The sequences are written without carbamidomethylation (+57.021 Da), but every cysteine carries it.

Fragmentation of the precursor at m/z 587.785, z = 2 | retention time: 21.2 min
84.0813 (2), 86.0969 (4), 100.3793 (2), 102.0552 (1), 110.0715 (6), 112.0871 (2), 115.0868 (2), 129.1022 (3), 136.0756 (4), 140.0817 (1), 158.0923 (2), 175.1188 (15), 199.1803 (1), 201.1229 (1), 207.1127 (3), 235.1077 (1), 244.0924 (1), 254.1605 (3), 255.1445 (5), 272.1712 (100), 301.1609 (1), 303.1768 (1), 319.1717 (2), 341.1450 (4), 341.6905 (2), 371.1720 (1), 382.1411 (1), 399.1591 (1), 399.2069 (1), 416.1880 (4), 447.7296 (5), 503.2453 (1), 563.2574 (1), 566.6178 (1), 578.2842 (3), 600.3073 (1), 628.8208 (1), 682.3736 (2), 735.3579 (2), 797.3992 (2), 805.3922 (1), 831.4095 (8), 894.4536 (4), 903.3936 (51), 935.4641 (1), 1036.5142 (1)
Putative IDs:
* SGRDFPQDPR | confident, 99%
Modifications: none
Chemical formula: C49H75N17O17
Monoisotopic mass: 1173.5527 Da
Bond coverage: 5 of 9
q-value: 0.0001
Neutral mass: 1173.555 Da
Order taken from the database: S1-R3, P6-D8
Interpreted peaks: immonium R-17 112.0871, y1-17 158.0923, y1 175.1188, int QD 244.0924, y2-18 254.1605, y2-17 255.1445, y2 272.1712, b3 301.1609, int PQD 341.1450, b4-17 399.1591, b4 416.1880, b5 563.2574, b8 903.3936

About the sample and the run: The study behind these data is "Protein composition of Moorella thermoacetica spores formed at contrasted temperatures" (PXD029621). Source species: Moorella thermoacetica ATCC 39073. Sample details: strain: ATCC 39073; material: spores; treatment: sporulation at 55 °C; medium: meat liver agar; extract: total spore protein extract. enzyme=trypsin. Spectra were recorded on Exactive Plus using HCD fragmentation.